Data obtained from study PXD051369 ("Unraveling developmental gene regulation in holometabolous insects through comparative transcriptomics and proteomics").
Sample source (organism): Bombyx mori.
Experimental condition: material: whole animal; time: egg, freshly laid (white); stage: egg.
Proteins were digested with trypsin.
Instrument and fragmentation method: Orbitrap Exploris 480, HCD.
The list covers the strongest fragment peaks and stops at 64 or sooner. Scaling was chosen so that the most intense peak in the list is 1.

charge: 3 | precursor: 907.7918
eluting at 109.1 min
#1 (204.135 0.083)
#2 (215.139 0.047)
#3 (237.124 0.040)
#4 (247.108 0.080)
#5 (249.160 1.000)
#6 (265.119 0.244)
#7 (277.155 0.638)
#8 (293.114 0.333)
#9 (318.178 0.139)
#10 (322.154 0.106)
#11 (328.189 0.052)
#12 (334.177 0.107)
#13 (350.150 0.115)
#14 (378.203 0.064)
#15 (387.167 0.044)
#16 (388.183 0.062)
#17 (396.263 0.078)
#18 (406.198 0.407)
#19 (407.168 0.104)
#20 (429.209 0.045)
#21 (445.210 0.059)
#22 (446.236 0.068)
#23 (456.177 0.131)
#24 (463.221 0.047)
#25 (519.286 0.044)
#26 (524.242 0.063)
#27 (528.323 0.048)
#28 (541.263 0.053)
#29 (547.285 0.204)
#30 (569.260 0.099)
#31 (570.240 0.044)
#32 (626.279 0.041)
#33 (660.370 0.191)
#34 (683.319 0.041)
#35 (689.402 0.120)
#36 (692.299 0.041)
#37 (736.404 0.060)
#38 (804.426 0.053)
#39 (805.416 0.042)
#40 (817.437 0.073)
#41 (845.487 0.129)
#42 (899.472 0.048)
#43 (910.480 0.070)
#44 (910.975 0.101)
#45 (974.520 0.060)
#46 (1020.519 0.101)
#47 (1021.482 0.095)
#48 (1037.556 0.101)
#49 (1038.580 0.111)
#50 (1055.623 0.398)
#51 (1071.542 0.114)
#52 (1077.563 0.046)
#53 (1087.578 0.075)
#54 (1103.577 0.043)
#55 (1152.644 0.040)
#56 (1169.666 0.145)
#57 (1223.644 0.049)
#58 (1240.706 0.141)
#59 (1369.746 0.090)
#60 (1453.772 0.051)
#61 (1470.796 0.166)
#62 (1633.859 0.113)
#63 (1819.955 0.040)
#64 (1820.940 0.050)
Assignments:
y2 +GK: 204.135
y3 +N: 318.178
y4 +Q: 446.236
y5 +T: 547.285
y6 +L: 660.370
y7 +K(+57.02): 845.487
y9 +PL: 1055.623
y10 +N: 1169.666
y11 +A: 1240.706
y12 +E: 1369.746
y13 +T: 1470.796
y14 +Y: 1633.859
y14^2: 817.437
y15 +W: 1819.955
y15^2: 910.480
y17^2 +GY: 1020.519
b2 +LY: 277.155
b3 +E: 406.198
b4 +Y: 569.260
y4-NH3: 429.209
y10-NH3: 1152.644
y13-NH3: 1453.772
a2: 249.160
a3: 378.203
int LT: 215.139
int YT-CO: 237.124
int YT-H2O: 247.108
int YT: 265.119
int YE: 293.114
int YW-CO: 322.154
int YLG: 334.177
int YW: 350.150
int PLK(+57.02): 396.263
int YEY: 456.177
int EYLG: 463.221
int GYWY: 570.240
y15^2+i: 910.975
Top hit: LYEYLGYWYTEANPLK(+57.02)LTQNGK
How sure: 90%
Calculated mass: 2720.3486 Da
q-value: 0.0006
Stretches of unproven order: L1-Y2, G6-Y7, P14-L15, G21-K22